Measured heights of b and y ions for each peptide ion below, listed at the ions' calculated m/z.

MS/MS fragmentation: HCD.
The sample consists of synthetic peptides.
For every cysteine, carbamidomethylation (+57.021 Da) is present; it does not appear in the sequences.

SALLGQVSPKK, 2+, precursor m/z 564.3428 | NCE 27
147.113: I = 7 = y1; 159.076: I = 20 = b2; 272.160: I = 86 = b3; 275.208: I = 2 = y2; 372.261: I = 19 = y3; 385.245: I = 14 = b4; 428.766: I = 15 = y8++; 442.266: I = 3 = b5;
459.293: I = 22 = y4; 485.308: I = 53 = y9++; 520.827: I = 8 = y10++; 558.361: I = 13 = y5; 570.325: I = 4 = b6; 669.393: I = 7 = b7; 686.420: I = 9 = y6; 743.441: I = 100 = y7;
756.425: I = 4 = b8; 856.525: I = 47 = y8; 969.609: I = 11 = y9; 981.573: I = 1 = b10

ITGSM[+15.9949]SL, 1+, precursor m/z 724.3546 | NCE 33
215.139: I = 55 = b2; 219.134: I = 17 = y2; 272.160: I = 10 = b3; 359.193: I = 36 = b4; 366.169: I = 100 = y3; 453.201: I = 26 = y4; 506.228: I = 20 = b5; 510.223: I = 20 = y5;
593.260: I = 37 = b6; 611.271: I = 45 = y6

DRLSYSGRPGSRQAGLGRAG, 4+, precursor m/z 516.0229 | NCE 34
147.076: I = 4 = y2; 272.135: I = 3 = b2; 360.199: I = 10 = y4; 376.207: I = 10 = y12+++; 444.897: I = 13 = b12+++; 447.248: I = 3 = y14+++; 468.238: I = 27 = b8++; 472.251: I = 8 = b4;
473.283: I = 5 = y5; 486.770: I = 2 = y10++; 511.262: I = 3 = b14+++; 515.281: I = 10 = y11++; 516.765: I = 100 = b9++; 530.305: I = 18 = y6; 530.613: I = 8 = y16+++; 559.624: I = 28 = y17+++;
563.807: I = 80 = y12++; 567.964: I = 4 = b16+++; 586.971: I = 2 = b17+++; 588.791: I = 5 = b11++; 597.319: I = 38 = y18+++; 601.342: I = 11 = y7; 635.315: I = 7 = b5; 666.842: I = 8 = b12++;
722.347: I = 10 = b6; 729.400: I = 10 = y8; 779.368: I = 3 = b7

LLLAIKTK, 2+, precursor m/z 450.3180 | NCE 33
147.113: I = 19 = y1; 227.175: I = 55 = b2; 248.160: I = 18 = y2; 337.234: I = 10 = y6++; 340.259: I = 6 = b3; 376.255: I = 26 = y3; 377.265: I = 4 = b7++; 393.776: I = 4 = y7++;
411.297: I = 3 = b4; 489.340: I = 27 = y4; 560.377: I = 61 = y5; 673.461: I = 100 = y6

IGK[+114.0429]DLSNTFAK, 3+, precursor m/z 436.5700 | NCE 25
147.113: I = 20 = y1; 171.113: I = 10 = b2; 183.113: I = 2 = y3++; 207.129: I = 1 = b3++; 218.150: I = 25 = y2; 233.637: I = 3 = y4++; 264.642: I = 7 = b4++; 290.658: I = 4 = y5++;
321.184: I = 5 = b5++; 334.174: I = 7 = y6++; 364.701: I = 5 = b6++; 365.218: I = 34 = y3; 390.716: I = 3 = y7++; 413.251: I = 5 = b3; 421.722: I = 2 = b7++; 466.266: I = 55 = y4;
472.246: I = 6 = b8++; 528.278: I = 31 = b4; 545.780: I = 1 = b9++; 569.299: I = 79 = y9++; 580.309: I = 94 = y5; 597.809: I = 94 = y10++; 641.362: I = 18 = b5; 667.341: I = 100 = y6;
728.394: I = 9 = b6; 780.425: I = 17 = y7; 842.437: I = 3 = b7; 895.452: I = 35 = y8; 943.484: I = 2 = b8; 1137.590: I = 1 = y9

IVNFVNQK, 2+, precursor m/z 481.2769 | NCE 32
147.113: I = 3 = y1; 213.160: I = 30 = b2; 275.171: I = 11 = y2; 327.203: I = 10 = b3; 389.214: I = 48 = y3; 474.271: I = 2 = b4; 488.283: I = 34 = y4; 635.351: I = 26 = y5;
749.394: I = 100 = y6; 848.462: I = 36 = y7

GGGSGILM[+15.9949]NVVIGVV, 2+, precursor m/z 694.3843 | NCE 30
118.086: I = 41 = y1; 217.155: I = 52 = y2; 274.176: I = 19 = y3; 387.260: I = 30 = y4; 429.209: I = 27 = b6; 542.293: I = 18 = b7; 803.372: I = 18 = b9; 902.440: I = 75 = b10;
1001.508: I = 88 = b11; 1114.593: I = 25 = b12; 1171.614: I = 100 = b13

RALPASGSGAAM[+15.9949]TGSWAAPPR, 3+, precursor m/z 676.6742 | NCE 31
175.119: I = 23 = y1; 228.146: I = 2 = b2; 272.172: I = 6 = y2; 298.679: I = 1 = b6++; 341.230: I = 23 = b3; 369.224: I = 100 = y3; 370.706: I = 2 = b8++; 399.217: I = 7 = b9++;
434.735: I = 13 = b10++; 440.262: I = 40 = y4; 470.254: I = 10 = b11++; 509.319: I = 11 = b5; 511.299: I = 40 = y5; 543.772: I = 5 = b12++; 545.261: I = 3 = y10++; 594.296: I = 5 = b13++;
596.352: I = 7 = b6; 622.806: I = 4 = b14++; 653.373: I = 6 = b7; 697.378: I = 18 = y6; 740.405: I = 7 = b8; 759.362: I = 3 = b16++; 784.410: I = 18 = y7; 794.880: I = 2 = b17++;
797.426: I = 23 = b9; 830.399: I = 3 = b18++; 841.432: I = 31 = y8; 868.464: I = 28 = b10; 927.452: I = 3 = b20++; 936.457: I = 2 = y20++; 939.501: I = 27 = b11; 942.479: I = 29 = y9;
1086.536: I = 10 = b12; 1089.515: I = 7 = y10; 1160.552: I = 5 = y11; 1187.584: I = 3 = b13; 1244.605: I = 3 = b14; 1331.637: I = 6 = b15

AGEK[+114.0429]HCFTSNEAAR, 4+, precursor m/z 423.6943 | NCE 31
129.066: I = 5 = b2; 159.100: I = 1 = y3++; 175.119: I = 31 = y1; 246.156: I = 100 = y2; 258.108: I = 2 = b3; 317.193: I = 53 = y3; 399.172: I = 2 = b6++; 446.236: I = 17 = y4;
472.706: I = 8 = b7++; 523.230: I = 16 = b8++; 560.279: I = 4 = y5; 566.746: I = 6 = b9++; 623.767: I = 7 = b10++; 637.305: I = 3 = b5; 688.288: I = 2 = b11++; 797.336: I = 3 = b6;
944.404: I = 5 = b7; 1045.452: I = 2 = b8